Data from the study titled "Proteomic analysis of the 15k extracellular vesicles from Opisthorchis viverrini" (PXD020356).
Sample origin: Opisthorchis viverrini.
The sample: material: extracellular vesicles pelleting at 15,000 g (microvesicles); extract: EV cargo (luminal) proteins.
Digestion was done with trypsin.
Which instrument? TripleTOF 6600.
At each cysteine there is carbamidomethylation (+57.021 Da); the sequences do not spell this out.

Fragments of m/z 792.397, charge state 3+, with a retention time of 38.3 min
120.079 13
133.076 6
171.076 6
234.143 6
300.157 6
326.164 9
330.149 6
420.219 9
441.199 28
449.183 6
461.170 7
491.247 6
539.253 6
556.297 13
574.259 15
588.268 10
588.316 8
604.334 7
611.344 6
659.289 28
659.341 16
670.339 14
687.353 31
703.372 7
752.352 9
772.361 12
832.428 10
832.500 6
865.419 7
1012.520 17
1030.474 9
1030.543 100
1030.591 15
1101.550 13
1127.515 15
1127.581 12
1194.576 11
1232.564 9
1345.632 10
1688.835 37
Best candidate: MSNQLIPLDDFAPTEVLADASK, probability 90%
Mods: none
Elemental formula: C104H167N25O36S
Share of listed intensity explained: 54%
Bonds covered: 8 of 21
Precursor neutral mass: 2374.169 Da
Order taken from the database: M1-L5, P7-D9, D10-A12, P13-T14, E15-V16, A18-A20, S21-K22
Fragment ions: {"y10": 1030.54, "y16": 1688.84, "b6": 687.35, "PLDD internal": 441.20, "b9": 1012.52, "b5": 574.26, "F immonium": 120.08, "b12": 1345.63, "PLDDF internal": 588.27, "y8": 832.43, "y6": 604.33, "y5": 491.25, "LAD internal": 300.16, "PTEVLA internal": 611.34, "y2": 234.14}